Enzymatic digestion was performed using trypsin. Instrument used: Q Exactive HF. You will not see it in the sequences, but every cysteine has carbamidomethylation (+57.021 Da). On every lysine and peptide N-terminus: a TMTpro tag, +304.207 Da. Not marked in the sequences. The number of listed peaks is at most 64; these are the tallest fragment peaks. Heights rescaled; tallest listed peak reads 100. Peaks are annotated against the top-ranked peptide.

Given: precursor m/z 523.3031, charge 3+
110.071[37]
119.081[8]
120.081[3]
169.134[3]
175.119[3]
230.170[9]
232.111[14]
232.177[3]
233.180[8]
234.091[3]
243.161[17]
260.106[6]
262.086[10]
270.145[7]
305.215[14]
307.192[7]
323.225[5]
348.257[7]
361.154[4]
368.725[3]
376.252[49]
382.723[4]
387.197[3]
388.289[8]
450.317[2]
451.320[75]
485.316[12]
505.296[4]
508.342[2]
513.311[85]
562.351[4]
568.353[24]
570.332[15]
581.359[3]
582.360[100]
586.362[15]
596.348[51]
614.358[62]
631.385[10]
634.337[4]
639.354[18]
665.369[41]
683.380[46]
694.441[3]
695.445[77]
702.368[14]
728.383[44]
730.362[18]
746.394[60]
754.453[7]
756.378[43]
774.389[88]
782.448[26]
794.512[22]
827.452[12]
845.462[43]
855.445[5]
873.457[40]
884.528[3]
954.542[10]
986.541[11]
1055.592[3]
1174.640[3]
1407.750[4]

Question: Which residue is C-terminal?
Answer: The residue is lysine (K).

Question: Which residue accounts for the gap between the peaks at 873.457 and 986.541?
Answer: Gap of 113.084 observed, consistent with residue mass 113.084 for leucine or isoleucine (L/I).

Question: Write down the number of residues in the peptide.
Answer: Residue count: 8.

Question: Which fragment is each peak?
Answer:
582.360 → y2
774.389 → b4
513.311 → b2
695.445 → y3
451.320 → y1
614.358 → b3
746.394 → a4
596.348 → b3-H2O
376.252 → b1
756.378 → b4-H2O
845.462 → a5
873.457 → b5
110.071 → imm. H
794.512 → y4
586.362 → a3
305.215 → whole tag
232.111 → CV-CO internal
485.316 → a2
986.541 → b6
262.086 → TC internal
954.542 → y5
348.257 → a1
260.106 → CV internal
855.445 → b5-H2O
361.154 → TCV internal
1055.592 → y6
234.091 → TC-CO internal
1174.640 → y7-H2O

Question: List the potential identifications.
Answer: AHTCVLMK
Confidence: 99%

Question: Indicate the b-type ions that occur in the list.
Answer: b1, b2, b3, b4, b5 and b6.

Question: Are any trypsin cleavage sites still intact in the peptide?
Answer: No site was missed.

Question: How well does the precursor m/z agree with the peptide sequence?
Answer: Referenced to the computed m/z of 523.3030, the error is +0.2 ppm.

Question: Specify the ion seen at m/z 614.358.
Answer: Identity of m/z 614.358: b3 - the first 3 residues (AHT), charge 1+.